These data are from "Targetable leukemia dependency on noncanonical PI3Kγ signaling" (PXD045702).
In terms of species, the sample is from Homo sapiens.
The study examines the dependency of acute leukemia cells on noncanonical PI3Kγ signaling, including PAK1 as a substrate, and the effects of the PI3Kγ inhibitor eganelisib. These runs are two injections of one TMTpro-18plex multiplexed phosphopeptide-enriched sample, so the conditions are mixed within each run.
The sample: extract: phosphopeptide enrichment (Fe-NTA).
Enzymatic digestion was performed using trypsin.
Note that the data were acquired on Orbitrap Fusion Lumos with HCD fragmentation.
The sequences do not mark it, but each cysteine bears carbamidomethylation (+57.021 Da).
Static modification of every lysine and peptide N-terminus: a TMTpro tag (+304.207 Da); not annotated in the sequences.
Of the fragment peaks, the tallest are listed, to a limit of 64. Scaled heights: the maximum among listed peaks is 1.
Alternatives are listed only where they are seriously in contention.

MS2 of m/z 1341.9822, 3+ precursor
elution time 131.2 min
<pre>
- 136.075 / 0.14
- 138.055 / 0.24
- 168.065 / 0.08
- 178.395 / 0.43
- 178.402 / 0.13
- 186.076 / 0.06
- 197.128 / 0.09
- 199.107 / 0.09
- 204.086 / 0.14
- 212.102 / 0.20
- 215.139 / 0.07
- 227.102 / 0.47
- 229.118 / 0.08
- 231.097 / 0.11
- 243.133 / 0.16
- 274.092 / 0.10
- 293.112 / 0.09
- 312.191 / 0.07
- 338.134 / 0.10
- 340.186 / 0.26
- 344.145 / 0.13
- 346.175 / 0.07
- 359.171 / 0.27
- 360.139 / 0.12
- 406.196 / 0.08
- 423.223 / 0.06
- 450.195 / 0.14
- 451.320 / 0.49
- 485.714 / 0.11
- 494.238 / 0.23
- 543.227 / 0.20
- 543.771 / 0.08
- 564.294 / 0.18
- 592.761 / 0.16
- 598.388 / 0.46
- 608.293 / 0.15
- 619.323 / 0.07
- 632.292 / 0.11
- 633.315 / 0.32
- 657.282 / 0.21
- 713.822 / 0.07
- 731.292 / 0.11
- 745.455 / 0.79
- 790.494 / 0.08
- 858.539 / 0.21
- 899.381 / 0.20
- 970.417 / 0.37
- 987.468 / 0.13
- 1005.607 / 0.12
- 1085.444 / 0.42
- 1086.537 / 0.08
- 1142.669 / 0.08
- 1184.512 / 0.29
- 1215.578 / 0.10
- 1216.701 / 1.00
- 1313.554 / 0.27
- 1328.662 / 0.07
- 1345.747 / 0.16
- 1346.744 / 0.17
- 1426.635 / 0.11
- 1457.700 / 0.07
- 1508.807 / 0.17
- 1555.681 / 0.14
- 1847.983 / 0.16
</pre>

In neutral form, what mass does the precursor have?
Computed: 4022.925 Da. Method: (m/z − 1.00728) × 3.

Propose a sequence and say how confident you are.
GSDS(+79.97)PAADVEIEYVTEEPEIYEPNFIFFK
Est. probability: 99%

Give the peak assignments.
451.32 [y(1)]; 598.39 [y(2)]; 745.46 [y(3)]; 858.54 [y(4)]; 1005.61 [y(5)]; 1216.70 [y(7)]; 1345.75 [y(8)]; 1508.81 [y(9)]; 1847.98 [y(12)]; 564.29 [b(3)]; 731.29 [b(4)]; 899.38 [b(6)]; 970.42 [b(7)]; 1085.44 [b(8)]; 1184.51 [b(9)]; 1313.55 [b(10)]; 1426.64 [b(11)]; 1555.68 [b(12)]; 633.32 [b(4)-H3PO4]; 987.47 [b(8)-H3PO4]; 1086.54 [b(9)-H3PO4]; 1215.58 [b(10)-H3PO4]; 1328.66 [b(11)-H3PO4]; 1457.70 [b(12)-H3PO4]; 199.11 [EP-CO internal]; 212.10 [PN internal]; 215.14 [EI-CO internal]; 227.10 [EP internal]; 229.12 [VE internal]; 231.10 [TE internal]; 243.13 [EI internal]; 293.11 [EY internal]; 340.19 [PEI internal]; 344.15 [DVE internal]; 359.17 [PNF internal]; 360.14 [TEE internal]; 406.20 [IEY internal]; 619.32 [PNFIF internal]; 632.29 [PEIYE internal]; 136.08 [immonium Y]; 1346.74 [y(8)+i]

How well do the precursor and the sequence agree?
We calculate m/z 1341.9823, so the error is -0.1 ppm.

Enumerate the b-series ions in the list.
b3, b4, b6, b7, b8, b9, b10, b11 and b12.

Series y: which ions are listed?
y1, y2, y3, y4, y5, y7, y8, y9 and y12.

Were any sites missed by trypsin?
The peptide contains none.